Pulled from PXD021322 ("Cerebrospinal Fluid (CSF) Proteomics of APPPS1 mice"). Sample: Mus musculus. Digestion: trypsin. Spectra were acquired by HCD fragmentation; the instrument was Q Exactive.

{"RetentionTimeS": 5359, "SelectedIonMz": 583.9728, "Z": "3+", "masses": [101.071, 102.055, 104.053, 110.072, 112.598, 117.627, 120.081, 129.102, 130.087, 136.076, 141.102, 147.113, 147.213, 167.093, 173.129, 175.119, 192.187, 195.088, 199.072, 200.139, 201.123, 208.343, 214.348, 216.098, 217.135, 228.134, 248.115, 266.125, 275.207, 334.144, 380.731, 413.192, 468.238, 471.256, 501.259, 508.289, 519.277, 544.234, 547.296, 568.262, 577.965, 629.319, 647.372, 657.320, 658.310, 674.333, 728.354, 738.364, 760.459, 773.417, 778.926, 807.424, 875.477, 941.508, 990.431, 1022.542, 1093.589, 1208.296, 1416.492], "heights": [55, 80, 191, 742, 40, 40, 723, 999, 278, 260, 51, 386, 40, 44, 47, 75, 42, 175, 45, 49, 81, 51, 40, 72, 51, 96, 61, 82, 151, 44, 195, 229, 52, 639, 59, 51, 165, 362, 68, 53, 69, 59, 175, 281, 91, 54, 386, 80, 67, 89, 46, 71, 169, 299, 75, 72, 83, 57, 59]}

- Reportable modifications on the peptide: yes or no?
  Negative.

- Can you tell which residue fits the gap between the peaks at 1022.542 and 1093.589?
  The match is alanine (A): gap 71.047, residue mass 71.037.

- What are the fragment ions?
  immonium E: 102.055
immonium M: 104.053
immonium H: 110.072
immonium F: 120.081
y1-H2O: 129.102
y1-NH3: 130.087
y1: 147.113
a2: 167.093
b2: 195.088
b3-H2O: 248.115
b3: 266.125
y2: 275.207
y6^2+: 380.731
b4: 413.192
y4-H2O: 501.259
y4: 519.277
b5: 544.234
y9^2+: 547.296
precursor-H2O^3+: 577.965
a6: 629.319
y5: 647.372
b6: 657.320
b7: 728.354
b13^2+: 738.364
y6: 760.459
y7: 875.477
y8: 1022.542
y9: 1093.589

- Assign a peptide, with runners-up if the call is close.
  HGAFMLAFDLKDEKK (confidence 99%)

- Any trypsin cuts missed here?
  The number of missed sites is 2: after K11 and K14.

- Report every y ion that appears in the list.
  y1, y2, y4, y5, y6, y7, y8 and y9.